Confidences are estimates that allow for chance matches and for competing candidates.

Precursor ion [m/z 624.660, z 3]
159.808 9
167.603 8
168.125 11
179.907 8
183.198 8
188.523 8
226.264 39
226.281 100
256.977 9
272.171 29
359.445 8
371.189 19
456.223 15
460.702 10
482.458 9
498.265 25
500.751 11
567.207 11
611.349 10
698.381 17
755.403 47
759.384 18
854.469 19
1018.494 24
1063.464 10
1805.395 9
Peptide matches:
- RGM[+15.9949]LPSTTSAVGSLPEPR - good, 90%
Modified residues: oxidation on M3 | Monoisotopic mass: 1870.9571 Da | Intensity explained: 44% | Bond coverage: 7 of 17 | Taxon: Chlamydomonas reinhardtii | Order taken from the database: R1-T7, T8-A10, P15-E16, P17-R18
Assignments:
y2: 272.17
b7-H2O^2: 371.19
y4: 498.27
b10-H2O^2: 500.75
y5: 611.35
y6: 698.38
y7: 755.40
b7: 759.38
y8: 854.47
b10: 1018.49

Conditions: Species in the dataset: Synechocystis sp. PCC 6803 and Chlamydomonas reinhardtii. Sample details: extract: co-immunoprecipitation eluate, in-gel trypsin digest. The proteins underwent trypsin digestion. Fragmentation was done with HCD.